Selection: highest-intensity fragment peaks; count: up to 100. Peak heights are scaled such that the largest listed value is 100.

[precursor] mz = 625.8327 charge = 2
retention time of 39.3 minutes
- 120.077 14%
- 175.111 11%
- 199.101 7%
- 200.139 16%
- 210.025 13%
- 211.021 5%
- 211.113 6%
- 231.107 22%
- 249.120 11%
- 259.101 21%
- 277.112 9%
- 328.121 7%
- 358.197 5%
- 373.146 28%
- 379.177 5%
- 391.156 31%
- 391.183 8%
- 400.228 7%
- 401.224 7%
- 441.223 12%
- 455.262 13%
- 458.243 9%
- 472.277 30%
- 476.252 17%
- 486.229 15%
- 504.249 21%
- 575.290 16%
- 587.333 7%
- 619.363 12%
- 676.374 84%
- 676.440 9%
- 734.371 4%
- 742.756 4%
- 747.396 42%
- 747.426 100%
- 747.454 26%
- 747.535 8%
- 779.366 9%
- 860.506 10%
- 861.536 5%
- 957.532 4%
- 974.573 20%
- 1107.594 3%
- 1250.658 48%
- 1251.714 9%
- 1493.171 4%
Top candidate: EFNIAGFPTVR (near certain)
Modifications: none
Calculated monoisotopic mass: 1249.6455 Da
Intensity explained: 54%
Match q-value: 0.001
Neutral mass: 1249.651 Da
Peak identities:
249.120 a2
373.146 b3-H2O
391.156 b3
455.262 y4-NH3
476.252 a4
486.229 b4-H2O
504.249 b4
575.290 b5
619.363 y5
676.374 y6
747.426 y7
779.366 b7
860.506 y8
957.532 y9-NH3
1250.658 p

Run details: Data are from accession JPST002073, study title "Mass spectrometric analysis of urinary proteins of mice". Sample from Mus musculus. Sample conditions: material: urine. Digest: trypsin. Acquisition instrument: TripleTOF 5600.